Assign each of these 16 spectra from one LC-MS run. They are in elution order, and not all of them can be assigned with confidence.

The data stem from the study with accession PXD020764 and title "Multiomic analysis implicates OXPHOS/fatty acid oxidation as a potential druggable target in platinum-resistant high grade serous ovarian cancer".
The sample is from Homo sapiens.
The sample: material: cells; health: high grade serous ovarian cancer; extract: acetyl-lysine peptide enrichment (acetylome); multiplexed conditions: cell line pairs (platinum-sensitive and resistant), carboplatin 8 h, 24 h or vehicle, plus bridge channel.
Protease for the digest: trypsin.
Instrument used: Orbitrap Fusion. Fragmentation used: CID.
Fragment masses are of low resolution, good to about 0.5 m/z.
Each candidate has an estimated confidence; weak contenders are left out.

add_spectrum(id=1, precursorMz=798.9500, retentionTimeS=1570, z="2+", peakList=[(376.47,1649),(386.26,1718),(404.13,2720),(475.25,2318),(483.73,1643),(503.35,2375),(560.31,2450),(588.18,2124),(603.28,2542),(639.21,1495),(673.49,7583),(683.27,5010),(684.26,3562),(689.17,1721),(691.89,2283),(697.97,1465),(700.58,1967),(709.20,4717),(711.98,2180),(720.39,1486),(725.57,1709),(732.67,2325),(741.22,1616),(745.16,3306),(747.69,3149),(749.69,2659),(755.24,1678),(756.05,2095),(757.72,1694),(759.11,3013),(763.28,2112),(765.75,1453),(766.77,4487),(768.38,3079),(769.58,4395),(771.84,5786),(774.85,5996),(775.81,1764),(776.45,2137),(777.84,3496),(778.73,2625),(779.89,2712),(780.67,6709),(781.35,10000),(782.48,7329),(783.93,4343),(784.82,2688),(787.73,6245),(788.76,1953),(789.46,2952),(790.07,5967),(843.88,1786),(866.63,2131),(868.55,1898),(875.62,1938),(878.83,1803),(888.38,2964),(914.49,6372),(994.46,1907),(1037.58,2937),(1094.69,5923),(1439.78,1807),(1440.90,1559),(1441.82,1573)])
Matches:
  (tmt)-SSVGPSK(ac)PVSQPR	probable, 90%
Error: +1.3 ppm; Order not shown by the fragments: S1-S2, P5-K7, P8-P12
Annotation:
ion	m/z
b2-H2O	386.26
b2	404.13
a3	475.25
b3	503.35
b4	560.31
b5-H2O	639.21
y6	683.27
b12++	711.98
prec-H2O++	790.07
b7	914.49
b8-NH3	994.46
y9	1037.58
y10	1094.69

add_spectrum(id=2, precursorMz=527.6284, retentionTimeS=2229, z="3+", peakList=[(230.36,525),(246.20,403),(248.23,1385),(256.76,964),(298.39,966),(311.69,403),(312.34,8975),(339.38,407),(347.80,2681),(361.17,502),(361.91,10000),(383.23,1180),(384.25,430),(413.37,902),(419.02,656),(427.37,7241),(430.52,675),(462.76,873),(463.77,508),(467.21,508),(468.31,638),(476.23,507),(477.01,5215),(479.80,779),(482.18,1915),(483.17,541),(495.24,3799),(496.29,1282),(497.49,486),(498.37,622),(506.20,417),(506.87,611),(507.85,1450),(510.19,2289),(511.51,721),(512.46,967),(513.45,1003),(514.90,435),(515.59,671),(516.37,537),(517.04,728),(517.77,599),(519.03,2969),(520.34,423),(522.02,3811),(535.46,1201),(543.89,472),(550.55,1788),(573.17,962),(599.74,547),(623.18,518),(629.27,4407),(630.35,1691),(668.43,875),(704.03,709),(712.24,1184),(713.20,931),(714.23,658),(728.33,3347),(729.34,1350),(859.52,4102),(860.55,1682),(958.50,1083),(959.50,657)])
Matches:
  (tmt)-AGHQVMVFVHAR	secure, 99%
Error: +1.6 ppm; Order not shown by the fragments: A1-H3
Annotation:
ion	m/z
y2	246.20
b3++	248.23
b4++	312.34
b5++	361.91
y3	383.23
y3 isotope	384.25
b6++	427.37
a3	467.21
b7++	477.01
y8++	479.80
y4	482.18
y4 isotope	483.17
b3	495.24
b3 isotope	496.29
y9++	543.89
b8++	550.55
b9++	599.74
y5	629.27
y5 isotope	630.35
b10++	668.43
b11++	704.03
y6	728.33
y6 isotope	729.34
y7	859.52
y7 isotope	860.55
y8	958.50
y8 isotope	959.50

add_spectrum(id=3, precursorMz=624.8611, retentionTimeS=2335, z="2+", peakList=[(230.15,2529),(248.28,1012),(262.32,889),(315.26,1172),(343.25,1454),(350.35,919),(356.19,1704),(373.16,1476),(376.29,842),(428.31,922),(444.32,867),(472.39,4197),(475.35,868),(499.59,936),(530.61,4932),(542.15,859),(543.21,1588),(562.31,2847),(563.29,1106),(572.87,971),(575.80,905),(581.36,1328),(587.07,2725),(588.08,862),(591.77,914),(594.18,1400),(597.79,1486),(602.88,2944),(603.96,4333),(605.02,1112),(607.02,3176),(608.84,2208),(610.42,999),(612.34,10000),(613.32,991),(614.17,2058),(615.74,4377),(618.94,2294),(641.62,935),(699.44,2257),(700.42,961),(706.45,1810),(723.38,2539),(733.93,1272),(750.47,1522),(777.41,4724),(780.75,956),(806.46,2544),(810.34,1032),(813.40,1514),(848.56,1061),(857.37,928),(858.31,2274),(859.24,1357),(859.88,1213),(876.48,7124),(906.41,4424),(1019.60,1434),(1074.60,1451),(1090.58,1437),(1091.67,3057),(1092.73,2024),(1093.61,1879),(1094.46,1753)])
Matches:
  (tmt)-IEYAK(ac)PTR	secure, 99%
Error: -0.0 ppm; Order not shown by the fragments: P6-T7
Annotation:
ion	m/z
a1	315.26
b1	343.25
y3-NH3	356.19
y3	373.16
a2	444.32
b2	472.39
y4	543.21
y5	614.17
prec-H2O++	615.74
b4	706.45
y6	777.41
b5	876.48
y7	906.41
b7	1074.60

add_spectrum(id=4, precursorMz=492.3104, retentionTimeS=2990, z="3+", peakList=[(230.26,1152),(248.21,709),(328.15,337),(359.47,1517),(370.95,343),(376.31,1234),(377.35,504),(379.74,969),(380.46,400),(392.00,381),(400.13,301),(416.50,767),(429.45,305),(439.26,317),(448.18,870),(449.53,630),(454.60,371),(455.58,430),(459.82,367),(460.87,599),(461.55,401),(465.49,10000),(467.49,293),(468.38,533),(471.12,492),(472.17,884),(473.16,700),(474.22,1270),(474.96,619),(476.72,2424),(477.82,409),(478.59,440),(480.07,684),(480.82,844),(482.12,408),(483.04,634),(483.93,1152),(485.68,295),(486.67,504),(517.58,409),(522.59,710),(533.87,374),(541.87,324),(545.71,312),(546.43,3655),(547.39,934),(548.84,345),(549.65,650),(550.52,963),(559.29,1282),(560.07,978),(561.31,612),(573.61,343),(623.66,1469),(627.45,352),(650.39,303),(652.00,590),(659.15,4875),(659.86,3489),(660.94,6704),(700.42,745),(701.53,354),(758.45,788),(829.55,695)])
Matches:
  (tmt)-FAIRPDK(ac)K(tmt)	secure, 99%
Error: +1.4 ppm; Order not shown by the fragments: F1-A2, I3-R4, P5-D6
Annotation:
ion	m/z
b4++	359.47
y1	376.31
y4++	379.74
b2	448.18
b6++	465.49
y2	546.43
y2 isotope	547.39
b7++	550.52
y4	758.45

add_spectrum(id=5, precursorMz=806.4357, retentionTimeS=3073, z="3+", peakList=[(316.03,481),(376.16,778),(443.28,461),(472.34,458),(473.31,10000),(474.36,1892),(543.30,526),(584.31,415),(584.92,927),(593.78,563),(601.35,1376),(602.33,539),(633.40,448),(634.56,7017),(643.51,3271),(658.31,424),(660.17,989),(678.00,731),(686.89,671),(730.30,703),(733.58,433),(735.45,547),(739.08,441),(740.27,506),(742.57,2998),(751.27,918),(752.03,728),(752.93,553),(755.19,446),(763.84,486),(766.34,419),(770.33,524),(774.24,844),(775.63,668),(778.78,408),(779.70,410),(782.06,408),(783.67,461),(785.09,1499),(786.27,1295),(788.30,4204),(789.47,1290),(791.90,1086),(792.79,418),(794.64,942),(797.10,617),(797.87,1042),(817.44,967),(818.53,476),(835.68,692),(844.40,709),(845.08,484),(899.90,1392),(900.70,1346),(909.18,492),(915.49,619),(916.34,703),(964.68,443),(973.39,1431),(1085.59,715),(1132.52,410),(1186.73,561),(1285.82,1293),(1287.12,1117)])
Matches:
  (tmt)-AAASQGAEK(ac)TVSEVSEQPK(tmt)	secure, 99%
Error: +0.1 ppm; Order not shown by the fragments: A1-A3, S4-Q5, G6-E8
Annotation:
ion	m/z
y1	376.16
b3	443.28
y2	473.31
y2 isotope	474.36
b9++	543.30
y3-NH3	584.31
b10-H2O++	584.92
b10++	593.78
y3	601.35
y3 isotope	602.33
b11-H2O++	634.56
b11++	643.51
b5	658.31
b12++	686.89
y4	730.30
b13-H2O++	742.57
b13++	751.27
b14-H2O++	791.90
y5	817.44
y5 isotope	818.53
b15++	844.40
b16-H2O++	899.90
b16++	909.18
b8	915.49
b17++	973.39
b9	1085.59
y8	1132.52
b10	1186.73
b11	1285.82

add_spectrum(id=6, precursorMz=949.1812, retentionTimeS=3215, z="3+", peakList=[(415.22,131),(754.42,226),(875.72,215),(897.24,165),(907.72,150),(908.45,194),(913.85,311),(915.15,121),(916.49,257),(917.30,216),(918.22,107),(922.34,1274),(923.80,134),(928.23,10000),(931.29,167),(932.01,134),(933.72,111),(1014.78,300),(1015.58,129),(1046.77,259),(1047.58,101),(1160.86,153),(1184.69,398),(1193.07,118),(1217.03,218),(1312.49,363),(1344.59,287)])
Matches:
  (tmt)-GQPLEPK(tmt)VYTM(ox)GPPREELSSR	uncertain, 60%
Annotation:
ion	m/z
b5	754.42
b13-H2O++	928.23
y16++	1046.77

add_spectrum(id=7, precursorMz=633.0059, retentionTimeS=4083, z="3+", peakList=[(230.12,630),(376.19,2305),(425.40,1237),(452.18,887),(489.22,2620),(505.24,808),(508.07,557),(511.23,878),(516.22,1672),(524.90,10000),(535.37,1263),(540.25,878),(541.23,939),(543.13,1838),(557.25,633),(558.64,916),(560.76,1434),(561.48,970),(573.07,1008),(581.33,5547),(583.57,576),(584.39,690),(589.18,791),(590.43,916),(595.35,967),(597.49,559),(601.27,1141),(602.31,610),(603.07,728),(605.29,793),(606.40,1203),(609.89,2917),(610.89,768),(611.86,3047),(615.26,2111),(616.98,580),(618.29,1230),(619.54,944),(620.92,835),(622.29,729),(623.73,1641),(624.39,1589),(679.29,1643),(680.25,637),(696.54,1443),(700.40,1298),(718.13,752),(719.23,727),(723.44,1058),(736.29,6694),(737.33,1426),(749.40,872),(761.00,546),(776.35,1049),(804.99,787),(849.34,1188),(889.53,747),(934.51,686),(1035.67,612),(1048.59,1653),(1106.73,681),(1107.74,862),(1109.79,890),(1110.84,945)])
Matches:
  (tmt)-EVLEYNAIGGK(ac)YNR	secure, 99%
Error: +0.8 ppm; Order not shown by the fragments: E1-E4, Y5-A7, N13-R14
Annotation:
ion	m/z
y7++	425.40
y3	452.18
b7++	524.90
b8++	581.33
y4-NH3	605.29
b9++	609.89
y4	622.29
y5	679.29
y5 isotope	680.25
b4	700.40
b11++	723.44
y6	736.29
y6 isotope	737.33
y13-H2O++	761.00
b12++	804.99
y7	849.34
b7	1048.59

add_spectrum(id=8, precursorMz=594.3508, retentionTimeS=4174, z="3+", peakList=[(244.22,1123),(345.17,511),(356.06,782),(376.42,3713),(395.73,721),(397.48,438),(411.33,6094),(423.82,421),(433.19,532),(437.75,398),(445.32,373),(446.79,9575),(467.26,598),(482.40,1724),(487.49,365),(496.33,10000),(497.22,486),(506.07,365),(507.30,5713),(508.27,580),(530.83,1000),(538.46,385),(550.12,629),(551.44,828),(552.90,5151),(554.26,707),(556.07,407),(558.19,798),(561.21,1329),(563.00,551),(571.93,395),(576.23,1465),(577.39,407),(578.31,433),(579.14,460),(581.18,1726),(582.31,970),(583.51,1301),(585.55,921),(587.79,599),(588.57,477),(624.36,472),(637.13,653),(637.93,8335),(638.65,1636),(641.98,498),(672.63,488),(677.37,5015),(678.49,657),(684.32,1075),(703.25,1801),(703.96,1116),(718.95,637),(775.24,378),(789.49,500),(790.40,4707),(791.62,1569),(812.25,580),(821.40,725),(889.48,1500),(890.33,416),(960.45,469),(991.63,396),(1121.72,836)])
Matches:
  (tmt)-DLPEHAVLK(ac)MK(tmt)	secure, 99%
Error: -1.0 ppm; Order not shown by the fragments: L2-E4
Annotation:
ion	m/z
b1	345.17
y1	376.42
y4++	395.73
b5++	411.33
y5++	445.32
b6++	446.79
b7++	496.33
y2	507.30
y2 isotope	508.27
b8++	552.90
b9++	637.93
y3	677.37
y3 isotope	678.49
b4	684.32
b10++	703.25
y10++	718.95
y4	790.40
b5	821.40
y5	889.48
y5 isotope	890.33
b7	991.63

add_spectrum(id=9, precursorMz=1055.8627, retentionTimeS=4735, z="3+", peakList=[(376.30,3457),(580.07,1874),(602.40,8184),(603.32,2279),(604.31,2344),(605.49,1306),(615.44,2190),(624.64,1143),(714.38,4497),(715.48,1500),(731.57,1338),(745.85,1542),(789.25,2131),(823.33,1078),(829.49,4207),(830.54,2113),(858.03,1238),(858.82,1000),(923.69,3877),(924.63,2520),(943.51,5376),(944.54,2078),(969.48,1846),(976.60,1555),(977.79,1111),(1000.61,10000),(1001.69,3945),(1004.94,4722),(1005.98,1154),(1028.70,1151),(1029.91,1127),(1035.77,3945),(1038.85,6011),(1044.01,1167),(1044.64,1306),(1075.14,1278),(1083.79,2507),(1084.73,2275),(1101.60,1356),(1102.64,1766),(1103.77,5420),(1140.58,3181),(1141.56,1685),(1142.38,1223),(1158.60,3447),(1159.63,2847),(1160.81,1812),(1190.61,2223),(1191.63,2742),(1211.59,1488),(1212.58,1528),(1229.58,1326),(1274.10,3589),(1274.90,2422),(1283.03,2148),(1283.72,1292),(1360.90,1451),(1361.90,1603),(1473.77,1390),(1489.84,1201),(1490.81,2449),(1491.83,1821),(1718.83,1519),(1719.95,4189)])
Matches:
  (tmt)-ASGK(ac)VDPTYGLESSC(cam)IAGTGPDEPEK(tmt)	secure, 99%
Error: +2.3 ppm; Order not shown by the fragments: A1-V5, P7-Y9, L11-E12, S14-I16, P21-D22, P24-E25
Annotation:
ion	m/z
y1	376.30
y9++	580.07
y3	602.40
y3 isotope	603.32
b4 or y10++	615.44
b10++	624.64
b5	714.38
b5 isotope	715.48
y4	731.57
b13++	789.25
b6	829.49
b6 isotope	830.54
y6	943.51
y6 isotope	944.54
b16++	969.48
y7	1000.61
y7 isotope	1001.69
b17++	1004.94
b19++	1083.79
y8	1101.60
y9-H2O	1140.58
y9	1158.60
y9 isotope	1159.63
b9	1190.61
y10-H2O	1211.59
y10-NH3	1212.58
y10	1229.58
b23++	1283.03
b11 or y23++	1360.90
b12	1489.84

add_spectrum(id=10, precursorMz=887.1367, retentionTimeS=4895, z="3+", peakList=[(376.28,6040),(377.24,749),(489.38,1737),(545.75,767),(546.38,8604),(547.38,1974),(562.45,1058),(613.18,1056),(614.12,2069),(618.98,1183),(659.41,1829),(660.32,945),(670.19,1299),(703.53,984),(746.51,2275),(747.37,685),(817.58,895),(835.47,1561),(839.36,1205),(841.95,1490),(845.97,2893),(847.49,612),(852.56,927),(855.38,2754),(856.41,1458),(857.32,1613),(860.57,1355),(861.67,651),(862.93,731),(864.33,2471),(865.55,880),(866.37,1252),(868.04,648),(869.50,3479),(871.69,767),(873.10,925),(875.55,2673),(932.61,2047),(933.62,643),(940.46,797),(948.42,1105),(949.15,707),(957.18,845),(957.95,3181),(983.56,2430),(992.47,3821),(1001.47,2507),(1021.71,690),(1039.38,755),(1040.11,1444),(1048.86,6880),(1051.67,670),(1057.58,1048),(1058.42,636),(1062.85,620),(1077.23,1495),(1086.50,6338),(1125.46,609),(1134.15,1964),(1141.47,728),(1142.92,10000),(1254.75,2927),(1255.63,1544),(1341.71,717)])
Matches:
  (tmt)-GYGYGQGAGTLSTDK(ac)GESLGIK(tmt)	secure, 99%
Error: -0.9 ppm; Order not shown by the fragments: G1-Q6, G7-A8, G9-T10, T13-K15
Annotation:
ion	m/z
y1	376.28
y1 isotope	377.24
y2	489.38
y3	546.38
y3 isotope	547.38
b11-H2O++	618.98
y4	659.41
y4 isotope	660.32
y11++	703.53
y5	746.51
y5 isotope	747.37
y14++	839.36
b6	855.38
b6 isotope	856.41
b15++	864.33
y6	875.55
y7	932.61
y7 isotope	933.62
b17-H2O++	948.42
b17++	957.95
b8	983.56
b18++	1001.47
b19-H2O++ or b19-NH3++	1048.86
b19++	1057.58
y19++ or b20-H2O++	1077.23
b20++	1086.50
b10	1141.47
b21++	1142.92
b11	1254.75
b11 isotope	1255.63
b12	1341.71

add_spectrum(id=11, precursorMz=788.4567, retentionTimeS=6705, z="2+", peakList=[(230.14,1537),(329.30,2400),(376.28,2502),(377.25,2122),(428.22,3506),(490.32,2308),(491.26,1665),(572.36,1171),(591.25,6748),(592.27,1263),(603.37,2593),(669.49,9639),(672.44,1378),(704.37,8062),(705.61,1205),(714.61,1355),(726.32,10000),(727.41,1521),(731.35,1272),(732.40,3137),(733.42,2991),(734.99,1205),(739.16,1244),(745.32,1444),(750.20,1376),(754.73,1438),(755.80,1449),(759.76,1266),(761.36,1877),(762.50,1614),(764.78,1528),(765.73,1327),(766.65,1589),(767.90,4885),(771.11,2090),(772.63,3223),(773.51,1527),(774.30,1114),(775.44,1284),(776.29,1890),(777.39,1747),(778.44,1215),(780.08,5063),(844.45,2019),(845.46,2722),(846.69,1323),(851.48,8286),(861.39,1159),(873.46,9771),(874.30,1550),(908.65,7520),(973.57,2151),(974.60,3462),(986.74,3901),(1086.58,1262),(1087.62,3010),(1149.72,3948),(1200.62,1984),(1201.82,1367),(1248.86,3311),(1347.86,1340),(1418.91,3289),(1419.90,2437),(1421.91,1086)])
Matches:
  (tmt)-FLLELQISNNR	probable, 90%
Error: +0.3 ppm; Order not shown by the fragments: L3-E4, Q6-R11
Annotation:
ion	m/z
b1	377.25
b2 or y4	490.32
b3 or y5	603.37
y6	731.35
b4	732.40
y7	844.45
b5	845.46
b6 or y8	973.57
y9	1086.58

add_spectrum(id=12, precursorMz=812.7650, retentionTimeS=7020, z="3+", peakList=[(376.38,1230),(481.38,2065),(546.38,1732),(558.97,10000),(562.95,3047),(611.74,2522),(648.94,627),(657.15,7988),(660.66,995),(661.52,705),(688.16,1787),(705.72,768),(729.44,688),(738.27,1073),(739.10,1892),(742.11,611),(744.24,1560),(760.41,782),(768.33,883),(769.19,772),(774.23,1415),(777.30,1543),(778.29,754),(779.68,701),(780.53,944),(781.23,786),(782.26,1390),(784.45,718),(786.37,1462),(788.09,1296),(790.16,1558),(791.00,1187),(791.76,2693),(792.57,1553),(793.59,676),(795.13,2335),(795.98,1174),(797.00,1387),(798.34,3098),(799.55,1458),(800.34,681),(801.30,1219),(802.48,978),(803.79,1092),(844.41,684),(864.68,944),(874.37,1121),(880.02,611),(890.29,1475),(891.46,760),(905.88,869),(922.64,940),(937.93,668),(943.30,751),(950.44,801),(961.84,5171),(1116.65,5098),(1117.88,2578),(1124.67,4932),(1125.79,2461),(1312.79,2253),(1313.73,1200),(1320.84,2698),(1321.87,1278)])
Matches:
  (tmt)-IIDINYYPVPEAC(cam)LSNK(ac)R	probable, 90%
Error: +0.4 ppm; Order not shown by the fragments: I1-Y7, P8-V9, P10-E11, A12-L14, S15-R18
Annotation:
ion	m/z
y4	546.38
y9++	558.97
b7++	562.95
y11++	657.15
y12-H2O++	729.44
b11++	774.23
b5-H2O	780.53
y9	1116.65
b7	1124.67
b7 isotope	1125.79
y11	1312.79
y11 isotope	1313.73
b9	1320.84
b9 isotope	1321.87

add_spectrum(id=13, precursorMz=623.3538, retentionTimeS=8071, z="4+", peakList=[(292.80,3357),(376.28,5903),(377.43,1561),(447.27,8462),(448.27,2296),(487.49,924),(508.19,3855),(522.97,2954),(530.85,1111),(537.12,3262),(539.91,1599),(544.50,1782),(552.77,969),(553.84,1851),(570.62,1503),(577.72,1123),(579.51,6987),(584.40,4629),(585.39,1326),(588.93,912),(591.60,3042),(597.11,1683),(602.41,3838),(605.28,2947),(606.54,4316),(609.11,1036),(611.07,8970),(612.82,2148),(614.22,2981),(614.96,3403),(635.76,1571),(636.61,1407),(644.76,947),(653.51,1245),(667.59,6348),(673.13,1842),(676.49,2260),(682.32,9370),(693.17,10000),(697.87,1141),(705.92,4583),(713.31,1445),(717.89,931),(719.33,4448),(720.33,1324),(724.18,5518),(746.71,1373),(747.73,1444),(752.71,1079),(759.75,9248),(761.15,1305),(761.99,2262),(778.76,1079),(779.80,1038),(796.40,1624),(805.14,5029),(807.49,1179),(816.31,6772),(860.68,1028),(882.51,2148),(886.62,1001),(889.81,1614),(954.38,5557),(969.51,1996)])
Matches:
  (tmt)-TFQLYSHNLIALFEHAK(tmt)	secure, 99%
Error: +1.0 ppm; Order not shown by the fragments: T1-L4
Annotation:
ion	m/z
y3++	292.80
y1	376.28
y1 isotope	377.43
y2	447.27
y2 isotope	448.27
y6++	487.49
y11+++	508.19
y7++	522.97
y12+++	537.12
b7++	553.84
y8++	579.51
y3	584.40
y3 isotope	585.39
y13+++	591.60
b8++	611.07
b9++	667.59
b15+++	682.32
y10++	693.17
b16+++	705.92
y4	713.31
b4	719.33
b4 isotope	720.33
b10++	724.18
b11++	759.75
y12++	805.14
b12++	816.31
b5	882.51
y13++	886.62
b13++	889.81
b14++	954.38
b6	969.51

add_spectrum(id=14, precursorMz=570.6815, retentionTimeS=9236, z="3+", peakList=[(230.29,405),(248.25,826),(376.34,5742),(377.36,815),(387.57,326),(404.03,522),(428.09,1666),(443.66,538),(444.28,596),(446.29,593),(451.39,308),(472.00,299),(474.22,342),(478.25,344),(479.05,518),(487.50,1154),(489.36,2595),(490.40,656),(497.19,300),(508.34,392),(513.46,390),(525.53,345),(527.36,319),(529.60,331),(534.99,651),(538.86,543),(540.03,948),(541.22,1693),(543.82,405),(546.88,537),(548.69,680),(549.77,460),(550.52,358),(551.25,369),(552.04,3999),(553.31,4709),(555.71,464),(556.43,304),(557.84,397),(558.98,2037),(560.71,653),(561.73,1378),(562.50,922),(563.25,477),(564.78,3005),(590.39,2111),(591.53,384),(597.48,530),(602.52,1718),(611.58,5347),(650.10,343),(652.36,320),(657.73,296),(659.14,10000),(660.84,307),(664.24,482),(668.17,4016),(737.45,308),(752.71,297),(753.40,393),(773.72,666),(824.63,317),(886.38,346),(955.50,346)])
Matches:
  (tmt)-MGIEILSFTIK(tmt)	secure, 99%
Error: +1.4 ppm; Order not shown by the fragments: M1-L6, F8-T9
Annotation:
ion	m/z
y1	376.34
y1 isotope	377.36
b7++	487.50
y2	489.36
y2 isotope	490.40
b8-H2O++	552.04
prec-H2O+++	564.78
y3 or y8++	590.39
b9-H2O++	602.52
b9++	611.58
b10-H2O++	659.14
b10++	668.17
y4	737.45
y5	824.63

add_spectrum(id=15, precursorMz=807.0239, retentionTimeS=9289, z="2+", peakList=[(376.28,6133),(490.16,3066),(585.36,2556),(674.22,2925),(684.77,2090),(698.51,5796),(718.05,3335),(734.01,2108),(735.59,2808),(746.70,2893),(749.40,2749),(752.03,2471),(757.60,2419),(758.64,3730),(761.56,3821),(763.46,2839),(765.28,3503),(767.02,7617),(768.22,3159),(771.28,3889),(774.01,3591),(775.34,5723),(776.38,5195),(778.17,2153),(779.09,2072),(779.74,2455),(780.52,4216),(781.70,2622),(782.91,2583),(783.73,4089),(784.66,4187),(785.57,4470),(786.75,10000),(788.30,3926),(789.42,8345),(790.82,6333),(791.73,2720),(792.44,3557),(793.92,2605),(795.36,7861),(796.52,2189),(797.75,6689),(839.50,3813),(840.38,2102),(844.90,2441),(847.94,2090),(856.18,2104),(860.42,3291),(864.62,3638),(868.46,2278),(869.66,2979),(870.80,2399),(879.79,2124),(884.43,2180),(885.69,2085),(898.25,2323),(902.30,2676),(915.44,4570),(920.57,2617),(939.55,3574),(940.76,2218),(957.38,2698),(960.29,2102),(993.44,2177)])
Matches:
  (tmt)-LELLLQIANK(tmt)	probable, 90%
Error: +0.2 ppm; Order not shown by the fragments: L1-L3, L5-Q6, I7-A8
Annotation:
ion	m/z
y1	376.28
y2	490.16
b3	585.36
b4	698.51
prec-H2O++	797.75
y6	915.44
b6	939.55

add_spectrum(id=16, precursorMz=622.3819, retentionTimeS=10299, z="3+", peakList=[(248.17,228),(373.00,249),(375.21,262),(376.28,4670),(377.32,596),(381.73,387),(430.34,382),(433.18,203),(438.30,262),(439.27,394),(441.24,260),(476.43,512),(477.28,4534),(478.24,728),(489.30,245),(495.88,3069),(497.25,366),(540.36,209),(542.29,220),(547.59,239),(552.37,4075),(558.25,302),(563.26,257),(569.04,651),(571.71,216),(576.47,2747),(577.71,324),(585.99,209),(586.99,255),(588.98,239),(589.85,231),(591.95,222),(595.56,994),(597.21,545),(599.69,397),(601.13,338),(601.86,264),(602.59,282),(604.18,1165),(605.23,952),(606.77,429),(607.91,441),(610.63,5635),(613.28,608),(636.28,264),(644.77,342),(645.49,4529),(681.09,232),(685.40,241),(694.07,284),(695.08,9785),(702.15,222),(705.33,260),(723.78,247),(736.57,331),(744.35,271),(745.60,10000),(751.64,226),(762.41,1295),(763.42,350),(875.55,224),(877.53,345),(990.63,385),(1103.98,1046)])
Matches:
  (tmt)-SQAFTLLLWVTK(tmt)	secure, 99%
Error: +0.6 ppm; Order not shown by the fragments: S1-F4, T5-L6
Annotation:
ion	m/z
y1	376.28
y1 isotope	377.32
y2	477.28
y2 isotope	478.24
b7++	495.88
b8++	552.37
y3	576.47
y8++	601.86
b9++	645.49
b10++	695.08
b11++	745.60
y4	762.41
y4 isotope	763.42
y5	875.55
b6	877.53
b7	990.63